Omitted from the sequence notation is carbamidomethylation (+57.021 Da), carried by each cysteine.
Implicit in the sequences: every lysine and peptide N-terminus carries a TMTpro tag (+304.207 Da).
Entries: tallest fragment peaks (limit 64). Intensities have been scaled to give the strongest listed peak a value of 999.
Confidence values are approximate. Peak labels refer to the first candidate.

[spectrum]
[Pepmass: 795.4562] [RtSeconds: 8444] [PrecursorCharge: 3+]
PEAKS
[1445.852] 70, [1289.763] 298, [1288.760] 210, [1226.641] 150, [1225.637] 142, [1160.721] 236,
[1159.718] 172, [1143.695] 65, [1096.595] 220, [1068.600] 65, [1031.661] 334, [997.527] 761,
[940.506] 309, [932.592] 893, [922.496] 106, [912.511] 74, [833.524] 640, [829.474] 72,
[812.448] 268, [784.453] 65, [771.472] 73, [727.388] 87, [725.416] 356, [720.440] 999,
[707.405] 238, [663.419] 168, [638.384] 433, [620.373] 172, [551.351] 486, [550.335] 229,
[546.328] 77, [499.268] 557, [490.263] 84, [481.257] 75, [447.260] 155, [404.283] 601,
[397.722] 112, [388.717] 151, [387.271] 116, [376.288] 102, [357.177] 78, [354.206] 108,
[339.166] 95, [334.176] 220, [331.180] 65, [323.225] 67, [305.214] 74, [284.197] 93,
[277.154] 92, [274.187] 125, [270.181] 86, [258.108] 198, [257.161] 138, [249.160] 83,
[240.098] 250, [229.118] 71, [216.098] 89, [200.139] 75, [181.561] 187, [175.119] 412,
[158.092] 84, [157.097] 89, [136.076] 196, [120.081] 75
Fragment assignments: y1+ = 175.12, y2+ = 274.19, y3+ = 387.27, y4+ = 550.34, y5+ = 663.42, y6+ = 720.44, y7+ = 833.52, y8+ = 932.59, y9+ = 1031.66, y10+ = 1159.72, y11+ = 1288.76, b1+ = 404.28, b2+ = 551.35, b3+ = 638.38, b4+ = 725.42, b5+ = 812.45, b6+ = 940.51, b7+ = 997.53, b8+ = 1096.60, b9+ = 1225.64, y1-NH3+ = 158.09, y2-NH3+ = 257.16, b3-H2O+ = 620.37, b4-H2O+ = 707.41, b6-H2O+ = 922.50, a1+ = 376.29, a5+ = 784.45, a6+ = 912.51, a8+ = 1068.60, internal-GV = 157.10, internal-SQ = 216.10, internal-VE = 229.12, internal-EQ-H2O = 240.10, internal-LY-CO = 249.16, internal-EQ = 258.11, internal-VLG = 270.18, internal-LY = 277.15, internal-LGL = 284.20, internal-GLY = 334.18, internal-VEQ-H2O = 339.17, internal-VEQ = 357.18, internal-LGLY = 447.26, imm. F = 120.08, imm. Y = 136.08, cleaved tag = 305.21, y10+ 13C = 1160.72, b9+ 13C = 1226.64, y11+ 13C = 1289.76
Sequence: VFSSSQGVEQVVLGLYIVR, 0.99
PTMs: only the fixed ones
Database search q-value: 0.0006
Organism: Homo sapiens
Measured neutral mass: 2383.347 Da
Residues the ladder does not order: none

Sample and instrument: The biological source of the sample is Homo sapiens. The study develops a plate-based, low-input, 18-plex TMT reactive cysteine profiling platform and uses it to screen electrophile libraries and covalent drugs for cysteine engagement in native human cell proteomes. Compound-treated lysates are labelled with a desthiobiotin iodoacetamide probe, multiplexed with TMT, enriched on streptavidin and analysed by LC-MS/MS. Experimental condition: strain: HEK293T; material: cell lysate; extract: DBIA-labelled cysteine peptides, streptavidin enrichment. Proteolytic enzyme: trypsin. Fragmentation was carried out by HCD, with Orbitrap Eclipse as the instrument.